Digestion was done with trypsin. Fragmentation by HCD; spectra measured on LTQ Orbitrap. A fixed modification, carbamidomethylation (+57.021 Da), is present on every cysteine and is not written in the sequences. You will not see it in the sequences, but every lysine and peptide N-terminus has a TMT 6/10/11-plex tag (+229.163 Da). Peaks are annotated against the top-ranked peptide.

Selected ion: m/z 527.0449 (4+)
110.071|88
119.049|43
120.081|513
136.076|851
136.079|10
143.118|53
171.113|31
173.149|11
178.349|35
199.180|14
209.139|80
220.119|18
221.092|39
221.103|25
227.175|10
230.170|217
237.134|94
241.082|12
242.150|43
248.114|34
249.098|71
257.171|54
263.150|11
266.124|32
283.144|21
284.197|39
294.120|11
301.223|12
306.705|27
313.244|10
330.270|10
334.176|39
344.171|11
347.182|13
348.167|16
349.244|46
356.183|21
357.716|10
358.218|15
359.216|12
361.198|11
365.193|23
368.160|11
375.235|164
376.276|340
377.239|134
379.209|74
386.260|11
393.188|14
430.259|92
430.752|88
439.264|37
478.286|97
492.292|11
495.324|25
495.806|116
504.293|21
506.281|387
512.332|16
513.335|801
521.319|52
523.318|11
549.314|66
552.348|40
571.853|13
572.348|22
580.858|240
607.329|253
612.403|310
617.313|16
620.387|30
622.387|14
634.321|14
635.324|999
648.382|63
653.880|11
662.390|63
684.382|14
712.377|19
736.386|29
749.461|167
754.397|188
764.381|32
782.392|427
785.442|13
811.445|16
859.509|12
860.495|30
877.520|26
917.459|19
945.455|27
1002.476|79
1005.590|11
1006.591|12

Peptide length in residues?
It has 13 residues.

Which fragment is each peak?
110.071 imm H; 120.081 imm F; 136.076 imm Y; 143.118 internal-GL-28; 171.113 internal-GL; 199.180 internal-LL-28; 209.139 internal-HV-28; 221.092 internal-YG; 227.175 internal-LL; 230.170 tag ion; 237.134 internal-HV; 242.150 internal-LQ; 257.171 y2^2; 266.124 internal-QH; 284.197 internal-GLL; 306.705 y3^2; 334.176 internal-YGL; 349.244 a1; 365.193 internal-QHV; 368.160 internal-FYG; 375.235 y4^2; 376.276 y1; 377.239 b1; 379.209 internal-LQH; 430.752 y5-17^2; 439.264 y5^2; 478.286 a2; 492.292 internal-LLQH; 495.324 y2-18; 495.806 y6^2; 506.281 b2; 513.335 y2; 552.348 y7^2; 572.348 y8-17^2; 580.858 y8^2; 607.329 a3; 612.403 y3; 617.313 b3-18; 635.324 b3; 653.880 y9-17^2; 662.390 y9^2; 749.461 y4; 754.397 a4; 764.381 b4-18; 782.392 b4; 860.495 y5-17; 877.520 y5; 917.459 a5; 945.455 b5; 1002.476 b6

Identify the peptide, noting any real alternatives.
FEEFYGLLQHVHK, probability 99%

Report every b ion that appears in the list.
b1, b2, b3, b4, b5 and b6.